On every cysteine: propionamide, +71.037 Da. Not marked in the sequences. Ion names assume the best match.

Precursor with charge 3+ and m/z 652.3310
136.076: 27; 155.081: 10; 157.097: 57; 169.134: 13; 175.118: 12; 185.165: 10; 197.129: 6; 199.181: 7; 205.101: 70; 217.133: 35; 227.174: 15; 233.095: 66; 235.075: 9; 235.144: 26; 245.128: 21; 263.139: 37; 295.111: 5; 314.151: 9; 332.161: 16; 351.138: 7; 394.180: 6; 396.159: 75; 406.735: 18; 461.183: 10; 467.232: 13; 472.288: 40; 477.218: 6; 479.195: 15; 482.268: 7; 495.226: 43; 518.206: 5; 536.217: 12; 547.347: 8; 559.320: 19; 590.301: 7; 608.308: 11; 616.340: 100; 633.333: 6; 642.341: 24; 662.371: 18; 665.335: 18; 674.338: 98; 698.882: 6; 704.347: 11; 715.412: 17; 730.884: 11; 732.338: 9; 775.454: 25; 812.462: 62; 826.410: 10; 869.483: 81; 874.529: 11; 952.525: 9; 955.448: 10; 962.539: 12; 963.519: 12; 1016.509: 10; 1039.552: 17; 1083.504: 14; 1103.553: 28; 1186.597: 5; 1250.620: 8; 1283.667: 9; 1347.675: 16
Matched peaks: y1+ +R 175.118; y4+ +PLS 472.288; y5+ +S 559.320; y6+ +G 616.340; y7+ +V 715.412; y8+ +P 812.462; y8++ 406.735; y9+ +G 869.483; y10+ +M(ox) 1016.509; y11+ +S 1103.553; y12+ +F 1250.620; y13+ +P 1347.675; y13++ 674.338; y14++ +I 730.884; b2+ +TM 233.095; b3+ +Y 396.159; b4+ +V 495.226; b5+ +I 608.308; y2-NH3+ 245.128; y10-CH4SO+ 952.525; y11-CH4SO+ 1039.552; y13-CH4SO+ 1283.667; y13-CH4SO++ 642.341; y13-H2O++ 665.335; y14-CH4SO++ 698.882; b4-H2O+ 477.218; b5-H2O+ 590.301; a2+ 205.101; a4+ 467.232; internal-GP 155.081; internal-VG 157.097; internal-PV-CO 169.134; internal-PV 197.129; internal-SM(ox) 235.075; internal-YV-CO 235.144; internal-YV 263.139; internal-MY 295.111; internal-PFS-H2O 314.151; internal-PFS 332.161; internal-MYV 394.180; internal-PFSM(ox) 479.195; internal-PFSM(ox)G 536.217; immonium Y 136.076
Peptide matches:
- TMYVIPFSM(ox)GPVGSPLSR | 0.99
Modified residues: oxidation on M9
Monoisotopic mass: 1953.9692 Da
Explained intensity: 82%
Bond coverage: 14 of 17
Protein's organism: Bos taurus
Precursor neutral mass: 1953.971 Da
Looks chimeric with: LVDHVFDEQVIDSLTVK (3+), giving y5+ 547.347; y6+ 662.371; y7+ 775.454; b7+ 826.410; y8+ 874.529; b8+ 955.448; b9+ 1083.504

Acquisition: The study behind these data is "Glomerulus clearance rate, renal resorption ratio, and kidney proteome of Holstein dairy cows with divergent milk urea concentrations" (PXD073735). The sample was prepared from Bos taurus. Sample conditions: strain: German Holstein; material: kidney cortex and medulla; medium: total mixed ration, 15% crude protein. enzyme=trypsin. These spectra were measured on Q Exactive HF.